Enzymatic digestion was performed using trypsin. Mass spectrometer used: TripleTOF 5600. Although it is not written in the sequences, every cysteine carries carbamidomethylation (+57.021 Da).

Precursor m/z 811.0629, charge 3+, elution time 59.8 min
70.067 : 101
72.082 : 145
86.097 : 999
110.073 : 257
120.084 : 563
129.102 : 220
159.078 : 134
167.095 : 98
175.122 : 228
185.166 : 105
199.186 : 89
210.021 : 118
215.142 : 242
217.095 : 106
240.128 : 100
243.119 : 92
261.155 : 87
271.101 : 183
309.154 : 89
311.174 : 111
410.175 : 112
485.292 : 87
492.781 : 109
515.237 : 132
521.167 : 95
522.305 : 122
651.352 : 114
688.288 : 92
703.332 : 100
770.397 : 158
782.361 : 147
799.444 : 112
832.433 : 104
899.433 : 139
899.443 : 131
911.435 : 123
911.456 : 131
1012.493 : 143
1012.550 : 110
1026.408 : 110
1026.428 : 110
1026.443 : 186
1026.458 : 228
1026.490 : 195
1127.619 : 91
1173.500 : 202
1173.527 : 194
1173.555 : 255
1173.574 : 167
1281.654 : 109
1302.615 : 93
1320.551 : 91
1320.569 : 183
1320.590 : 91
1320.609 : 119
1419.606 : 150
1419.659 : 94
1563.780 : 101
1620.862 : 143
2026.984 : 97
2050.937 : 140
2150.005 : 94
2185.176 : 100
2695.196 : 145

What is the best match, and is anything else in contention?
EKASEGTPVIVFFDEMESLFR (confident)

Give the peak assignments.
imm P 70.067, imm V 72.082, imm L/I 86.097, y1 175.122, b3-H2O 311.174, int(FFD) 410.175, y4 522.305, y5 651.352, b7 703.332, b8-H2O 782.361, b9 899.443, y7 911.435, b10 1012.550, y8 1026.458, y9 1173.527, y10 1320.590, y11 1419.659

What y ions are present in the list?
y1, y4, y5, y7, y8, y9, y10 and y11.